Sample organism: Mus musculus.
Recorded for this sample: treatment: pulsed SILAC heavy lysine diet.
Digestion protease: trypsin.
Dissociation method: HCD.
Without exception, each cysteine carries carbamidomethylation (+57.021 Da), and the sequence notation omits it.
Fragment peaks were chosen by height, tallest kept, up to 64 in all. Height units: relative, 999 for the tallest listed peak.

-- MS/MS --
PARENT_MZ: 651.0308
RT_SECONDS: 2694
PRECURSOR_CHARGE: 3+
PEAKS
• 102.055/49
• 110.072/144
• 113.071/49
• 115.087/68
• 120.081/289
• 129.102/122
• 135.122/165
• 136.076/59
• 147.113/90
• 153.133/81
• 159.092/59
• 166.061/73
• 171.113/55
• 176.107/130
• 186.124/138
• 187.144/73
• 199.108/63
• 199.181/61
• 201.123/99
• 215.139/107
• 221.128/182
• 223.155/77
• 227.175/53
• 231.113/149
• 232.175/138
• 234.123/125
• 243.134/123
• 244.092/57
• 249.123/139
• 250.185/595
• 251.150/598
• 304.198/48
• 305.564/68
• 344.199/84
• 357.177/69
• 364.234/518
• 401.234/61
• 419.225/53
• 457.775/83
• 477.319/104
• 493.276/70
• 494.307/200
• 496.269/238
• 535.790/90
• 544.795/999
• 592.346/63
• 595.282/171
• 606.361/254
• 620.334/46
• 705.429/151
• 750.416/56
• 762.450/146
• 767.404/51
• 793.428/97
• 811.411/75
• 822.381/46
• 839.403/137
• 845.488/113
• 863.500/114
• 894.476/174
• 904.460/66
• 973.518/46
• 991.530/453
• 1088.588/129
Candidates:
1) LHIIEVGTPPTGNQPFPK[+6.0201] (prob. 99%)
Monoisotopic mass: 1950.0670 Da
Error: +1.8 ppm
Intensity explained: 72%
Bond coverage: 13 of 17
Neutral mass: 1950.071 Da
Ions assigned:
153.133,y1
250.185,y2
494.307,y4
793.428,y7
894.476,y8
991.530,y9
496.269,y9++
1088.588,y10
544.795,y10++
251.150,b2
364.234,b3
477.319,b4
606.361,b5
705.429,b6
762.450,b7
863.500,b8
135.122,y1-H2O
232.175,y2-H2O
973.518,y9-H2O
535.790,y10-H2O++
845.488,b8-H2O
223.155,a2
171.113,internal TP-CO
199.108,internal TP
199.181,internal II-CO
215.139,internal IE-CO
227.175,internal II
243.134,internal IE
493.276,internal HIIE
595.282,internal PPTGNQ
102.055,imm. E
110.072,imm. H
120.081,imm. F